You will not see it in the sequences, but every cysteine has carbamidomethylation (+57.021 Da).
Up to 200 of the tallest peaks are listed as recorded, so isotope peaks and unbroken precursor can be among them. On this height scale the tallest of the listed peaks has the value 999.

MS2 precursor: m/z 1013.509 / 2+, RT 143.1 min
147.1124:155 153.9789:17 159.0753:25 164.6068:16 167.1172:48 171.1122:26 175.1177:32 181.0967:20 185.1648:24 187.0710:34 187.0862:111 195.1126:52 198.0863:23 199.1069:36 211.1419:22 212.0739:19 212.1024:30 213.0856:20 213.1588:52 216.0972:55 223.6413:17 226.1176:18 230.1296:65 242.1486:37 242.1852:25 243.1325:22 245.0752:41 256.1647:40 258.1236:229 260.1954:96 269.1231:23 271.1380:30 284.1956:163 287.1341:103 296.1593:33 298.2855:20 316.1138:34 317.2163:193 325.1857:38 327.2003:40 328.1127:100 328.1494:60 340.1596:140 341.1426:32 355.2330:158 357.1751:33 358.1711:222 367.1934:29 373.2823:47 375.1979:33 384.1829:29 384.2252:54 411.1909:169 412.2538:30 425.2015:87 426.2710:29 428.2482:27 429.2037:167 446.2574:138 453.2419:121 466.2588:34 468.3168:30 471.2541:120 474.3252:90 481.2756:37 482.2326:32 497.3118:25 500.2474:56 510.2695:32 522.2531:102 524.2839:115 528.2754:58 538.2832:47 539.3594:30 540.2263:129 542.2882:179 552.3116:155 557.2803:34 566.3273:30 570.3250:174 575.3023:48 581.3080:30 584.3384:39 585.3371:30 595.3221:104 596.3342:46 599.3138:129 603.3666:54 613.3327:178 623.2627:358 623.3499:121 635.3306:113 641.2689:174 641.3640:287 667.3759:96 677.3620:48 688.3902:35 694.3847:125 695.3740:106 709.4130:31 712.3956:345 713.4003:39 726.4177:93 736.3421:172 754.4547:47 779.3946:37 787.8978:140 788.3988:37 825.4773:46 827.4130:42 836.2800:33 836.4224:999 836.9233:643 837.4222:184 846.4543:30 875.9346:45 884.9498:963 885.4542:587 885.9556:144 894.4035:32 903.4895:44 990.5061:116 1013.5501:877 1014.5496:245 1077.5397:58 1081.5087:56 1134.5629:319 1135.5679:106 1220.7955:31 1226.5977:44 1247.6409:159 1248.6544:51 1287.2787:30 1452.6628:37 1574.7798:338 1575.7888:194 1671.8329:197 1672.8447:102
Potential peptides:
#1 AWPPPTELGSSGSALEEGIK 0.99
Modifications: none
Calculated mass: 2025.0055 Da
Backbone bonds with an ion: 14 of 19
From protein: LIM domain and actin-binding protein 1 (LIMA1, Q9UHB6)
Location: 531-550
Residues whose order the peaks leave open: A1-W2, P5-E7, S11-G12, S13-A14
Fragment assignments:
  836.4224 y17++
  884.9498 y18++
  836.9233 y17++ isotope
  885.4542 y18++ isotope
  1574.7798 y16
  1134.5629 y12
  258.1236 b2
  1671.8329 y17
  1575.7888 y16 isotope
  317.2163 y3
  837.4222 y17++ 2nd isotope
  1247.6409 y13
  147.1124 y1
  885.9556 y18++ 2nd isotope
  787.8978 y16++
  446.2574 y4
  990.5061 y10
  1135.5679 y12 isotope
  522.2531 int(PPPTE)
  1672.8447 y17 isotope
  260.1954 y2
  425.2015 int(PPTE)
  230.1296 a2
  328.1494 int(PTE)
  1077.5397 y11
  216.0972 int(GSA)
  1248.6544 y13 isotope
  575.3023 y5
  538.2832 int(PPTEL)
  875.9346 y18-H2O++
  827.4130 y17-H2O++
  779.3946 y16-NH3++
  788.3988 y16++ isotope
  688.3902 y6
  316.1138 int(EEG)
  296.1593 int(PPT)
  846.4543 y8
  428.2482 y4-H2O
  242.1852 y2-H2O
  198.0863 int(GSA-H2O)

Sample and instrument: The sample material stems from Homo sapiens. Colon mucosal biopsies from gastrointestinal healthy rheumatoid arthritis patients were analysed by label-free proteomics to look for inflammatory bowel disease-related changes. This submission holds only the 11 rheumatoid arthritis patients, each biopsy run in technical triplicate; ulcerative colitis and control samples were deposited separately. The sample: material: colon mucosa biopsy; clinical group: rheumatoid arthritis, gastrointestinal healthy; method: label-free LC-MS/MS, Q Exactive Plus, positive DDA. Precursors were fragmented using HCD.